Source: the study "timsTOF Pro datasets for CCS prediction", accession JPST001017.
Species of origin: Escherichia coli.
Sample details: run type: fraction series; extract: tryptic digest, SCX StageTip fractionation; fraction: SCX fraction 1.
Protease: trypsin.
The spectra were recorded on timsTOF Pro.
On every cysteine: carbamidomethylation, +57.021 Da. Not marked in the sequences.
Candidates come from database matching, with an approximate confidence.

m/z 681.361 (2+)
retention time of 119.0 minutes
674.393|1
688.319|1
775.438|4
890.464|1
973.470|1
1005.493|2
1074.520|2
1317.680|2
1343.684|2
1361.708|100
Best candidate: SLRDDTWVTLR (prob. 0.90)
Calculated mass: 1360.7099 Da
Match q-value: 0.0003
Organism: Escherichia coli
Measured neutral mass: 1360.707 Da
Order taken from the database: S1-R3, W7-V8, L10-R11
Interpreted peaks:
674.39 y5
775.44 y6
890.46 y7
1005.49 y8
688.32 b6
973.47 b8
1074.52 b9
1361.71 prec